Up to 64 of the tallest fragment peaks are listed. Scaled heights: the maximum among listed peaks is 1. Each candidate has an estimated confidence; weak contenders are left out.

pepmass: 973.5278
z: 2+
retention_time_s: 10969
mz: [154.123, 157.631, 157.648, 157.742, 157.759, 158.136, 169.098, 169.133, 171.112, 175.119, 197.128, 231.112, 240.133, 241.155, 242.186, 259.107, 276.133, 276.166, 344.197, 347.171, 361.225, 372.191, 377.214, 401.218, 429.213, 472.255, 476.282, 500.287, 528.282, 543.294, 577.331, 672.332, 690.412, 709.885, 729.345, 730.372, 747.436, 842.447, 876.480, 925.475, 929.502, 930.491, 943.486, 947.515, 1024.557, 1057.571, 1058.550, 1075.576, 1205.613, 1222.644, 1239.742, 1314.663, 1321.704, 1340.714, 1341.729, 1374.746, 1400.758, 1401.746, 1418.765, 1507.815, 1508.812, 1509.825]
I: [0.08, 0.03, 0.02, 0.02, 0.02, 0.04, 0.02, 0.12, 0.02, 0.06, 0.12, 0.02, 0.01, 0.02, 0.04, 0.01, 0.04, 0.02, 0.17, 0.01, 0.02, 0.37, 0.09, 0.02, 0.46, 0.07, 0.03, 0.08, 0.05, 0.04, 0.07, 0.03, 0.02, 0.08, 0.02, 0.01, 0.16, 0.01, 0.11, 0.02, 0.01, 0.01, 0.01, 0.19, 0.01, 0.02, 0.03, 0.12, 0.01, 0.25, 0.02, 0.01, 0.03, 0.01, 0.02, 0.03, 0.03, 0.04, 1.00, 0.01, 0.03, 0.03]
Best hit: [Gln->pyro-Glu]-QFIGVPVFQAEGLTVTTR
Assignment confidence: 99%
Calculated monoisotopic mass: 1945.0309 Da
Share of listed intensity explained: 88%
From protein: Uncharacterized protein (CHLRE_14g625750v5, A0A2K3CYB4)
Interpreted peaks: y1 (175.119), y2 (276.166), y3 (377.214), y4 (476.282), y5 (577.331), y6 (690.412), y7 (747.436), y8 (876.480), y9 (947.515), y10 (1075.576), y11 (1222.644), y12 (1321.704), y13 (1418.765), y13^2 (709.885), b2 (259.107), b3 (372.191), b4 (429.213), b5 (528.282), y9-18 (929.502), y9-17 (930.491), y10-18 (1057.571), y10-17 (1058.550), y11-17 (1205.613), y13-18 (1400.758), y13-17 (1401.746), a2 (231.112), a3 (344.197), a4 (401.218), a5 (500.287), internal VP-28 (169.133), internal IG (171.112), internal VP (197.128), internal FQ (276.133), internal FQA (347.171), internal PVFQ (472.255), internal PVFQA (543.294), internal PVFQAE (672.332)

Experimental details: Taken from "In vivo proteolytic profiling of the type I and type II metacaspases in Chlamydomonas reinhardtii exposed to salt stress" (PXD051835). Sample species: Chlamydomonas reinhardtii. Sample details: material: cells; extract: N-terminal peptides enriched by strong cation exchange; mix: wild type (light label) and metacaspase mutant (heavy label). The proteins were cleaved with trypsin. Acquisition details: instrument Q Exactive HF, fragmentation HCD.